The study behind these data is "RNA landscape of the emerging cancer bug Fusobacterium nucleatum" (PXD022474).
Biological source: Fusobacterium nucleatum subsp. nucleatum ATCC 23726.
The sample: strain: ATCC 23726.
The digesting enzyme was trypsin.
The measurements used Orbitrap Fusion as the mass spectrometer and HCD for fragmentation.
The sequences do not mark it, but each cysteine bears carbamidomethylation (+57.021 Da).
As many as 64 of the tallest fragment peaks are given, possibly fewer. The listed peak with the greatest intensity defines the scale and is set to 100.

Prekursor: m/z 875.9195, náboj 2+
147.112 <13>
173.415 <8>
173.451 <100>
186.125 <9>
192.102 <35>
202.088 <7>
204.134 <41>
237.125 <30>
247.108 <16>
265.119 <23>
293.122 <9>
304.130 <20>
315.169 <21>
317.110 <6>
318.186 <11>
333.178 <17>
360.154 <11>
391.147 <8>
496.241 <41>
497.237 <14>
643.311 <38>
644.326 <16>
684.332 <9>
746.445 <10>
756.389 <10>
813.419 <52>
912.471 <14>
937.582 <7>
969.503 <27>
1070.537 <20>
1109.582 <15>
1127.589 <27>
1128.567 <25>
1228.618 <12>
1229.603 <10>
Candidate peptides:
1. YTGSNTGTGVGLFYEGK	almost certain
Chemical formula: C78H115N19O27; Explained intensity: 62%; Protein match: Autotransporter domain-containing protein (HMPREF0397_1414, D5RDX9)
Peaks accounted for: 147.112 = y1, 186.125 = y2-H2O, 204.134 = y2, 237.125 = a2, 247.108 = b2-H2O, 265.119 = b2, 304.130 = b3-H2O, 315.169 = y3-H2O, 333.178 = y3, 360.154 = internal TGSN, 496.241 = y4, 643.311 = y5, 756.389 = y6, 813.419 = y7, 912.471 = y8, 969.503 = y9, 1070.537 = y10, 1109.582 = y11-H2O, 1127.589 = y11, 1228.618 = y12